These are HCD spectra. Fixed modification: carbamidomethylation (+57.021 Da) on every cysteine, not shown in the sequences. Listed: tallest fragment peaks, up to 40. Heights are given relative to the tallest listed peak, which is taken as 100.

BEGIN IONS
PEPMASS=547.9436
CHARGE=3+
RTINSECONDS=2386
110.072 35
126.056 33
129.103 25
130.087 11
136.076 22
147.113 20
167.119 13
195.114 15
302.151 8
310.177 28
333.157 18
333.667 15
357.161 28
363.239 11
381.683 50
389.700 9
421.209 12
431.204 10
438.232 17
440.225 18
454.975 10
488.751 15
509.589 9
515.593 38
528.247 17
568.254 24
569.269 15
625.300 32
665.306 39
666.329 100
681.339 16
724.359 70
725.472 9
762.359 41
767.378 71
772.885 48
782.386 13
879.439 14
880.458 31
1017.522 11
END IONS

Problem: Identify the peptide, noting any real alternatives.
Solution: PPPGFEHITPMQYK (firm, 99%)

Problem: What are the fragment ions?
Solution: 110.072: H immonium | 129.103: y1-H2O | 130.087: y1-NH3 | 136.076: Y immonium | 147.113: y1 | 167.119: a2 | 195.114: b2 | 302.151: int PGF | 310.177: y2 | 333.667: y5 2+ | 357.161: int PMQ | 381.683: b7 2+ | 421.209: y3-NH3 | 438.232: y3 | 488.751: b9 2+ | 515.593: y13 3+ | 528.247: int PPGFE | 568.254: int PGFEH | 625.300: b6 | 665.306: int PPGFEH | 666.329: y5 | 681.339: int PGFEHI | 724.359: y12 2+ | 762.359: b7 | 767.378: y6 | 772.885: y13 2+ | 880.458: y7 | 1017.522: y8